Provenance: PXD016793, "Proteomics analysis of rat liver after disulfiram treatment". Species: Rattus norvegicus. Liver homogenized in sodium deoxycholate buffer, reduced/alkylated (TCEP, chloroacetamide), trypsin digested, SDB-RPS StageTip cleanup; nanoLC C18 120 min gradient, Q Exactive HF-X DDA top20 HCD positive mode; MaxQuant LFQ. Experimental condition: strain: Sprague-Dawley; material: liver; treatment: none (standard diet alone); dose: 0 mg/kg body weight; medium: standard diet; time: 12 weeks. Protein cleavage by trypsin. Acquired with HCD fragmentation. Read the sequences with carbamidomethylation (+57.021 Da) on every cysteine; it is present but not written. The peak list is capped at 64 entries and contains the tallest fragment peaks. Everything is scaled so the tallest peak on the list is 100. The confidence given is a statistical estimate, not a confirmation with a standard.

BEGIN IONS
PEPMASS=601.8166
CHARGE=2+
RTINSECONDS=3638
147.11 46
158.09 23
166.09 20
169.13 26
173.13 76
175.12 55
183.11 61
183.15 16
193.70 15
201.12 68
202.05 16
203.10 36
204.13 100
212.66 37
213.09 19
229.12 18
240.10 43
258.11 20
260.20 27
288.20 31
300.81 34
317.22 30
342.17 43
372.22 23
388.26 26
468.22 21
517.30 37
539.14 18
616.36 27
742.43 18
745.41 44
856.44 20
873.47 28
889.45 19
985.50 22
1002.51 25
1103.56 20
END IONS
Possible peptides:
- VTEQEVEAIGK	0.99
Chemical formula: C51H87N13O20
Theoretical neutral mass: 1201.6190 Da
Precursor mass error: -0.3 ppm
Backbone bonds with an ion: 10 of 10
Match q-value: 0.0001
Observed mass: 1201.619 Da
Identified fragments: {"y1+": 147.11, "a2+": 173.13, "b2-H2O+": 183.11, "b2+": 201.12, "y2+": 204.13, "int. EV": 229.12, "int. EQ-H2O": 240.10, "int. EQ": 258.11, "y3+": 317.22, "y4+": 388.26, "y5+": 517.30, "y6+": 616.36, "y7+": 745.41, "y8-NH3+": 856.44, "y8+": 873.47, "y9+": 1002.51, "y10+": 1103.56}